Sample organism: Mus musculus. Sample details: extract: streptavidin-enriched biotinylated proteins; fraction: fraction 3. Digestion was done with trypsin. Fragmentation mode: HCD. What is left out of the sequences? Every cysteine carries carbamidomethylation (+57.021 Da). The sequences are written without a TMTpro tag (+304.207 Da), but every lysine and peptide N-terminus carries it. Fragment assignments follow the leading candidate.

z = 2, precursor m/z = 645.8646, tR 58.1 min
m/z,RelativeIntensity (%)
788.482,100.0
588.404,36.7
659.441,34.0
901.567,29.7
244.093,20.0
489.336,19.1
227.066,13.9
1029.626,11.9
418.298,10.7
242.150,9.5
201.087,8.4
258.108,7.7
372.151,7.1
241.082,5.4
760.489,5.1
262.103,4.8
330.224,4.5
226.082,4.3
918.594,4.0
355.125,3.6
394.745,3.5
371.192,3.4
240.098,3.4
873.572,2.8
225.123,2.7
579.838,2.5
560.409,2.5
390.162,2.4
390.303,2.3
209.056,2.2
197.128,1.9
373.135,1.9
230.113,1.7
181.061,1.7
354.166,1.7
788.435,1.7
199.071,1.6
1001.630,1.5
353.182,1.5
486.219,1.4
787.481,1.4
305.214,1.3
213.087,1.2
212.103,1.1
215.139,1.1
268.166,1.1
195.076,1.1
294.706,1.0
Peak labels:
201.087 → int AE
230.113 → int QE-CO
240.098 → int QE-H2O
242.150 → int LQ
244.093 → y2-H2O
258.108 → int QE
262.103 → y2
305.214 → intact tag
353.182 → int ELQ-H2O
371.192 → int ELQ
372.151 → y3-H2O
373.135 → y3-NH3
390.162 → y3
390.303 → a1
418.298 → b1
486.219 → y4-NH3
489.336 → b2
560.409 → a3
588.404 → b3
659.441 → b4
760.489 → a5
788.482 → b5
873.572 → a6
901.567 → b6
1001.630 → a7
1029.626 → b7
Possible peptides:
1. LAVAELQEN (0.99)
Modifications: only the fixed ones | Formula: C50[13C]7H96N12[15N]2O19 | Error: -0.4 ppm | Protein match: Glucose 1,6-bisphosphate synthase (Pgm2l1, Q8CAA7) | Residues: 338-346 | Specificity: one end was not made by the enzyme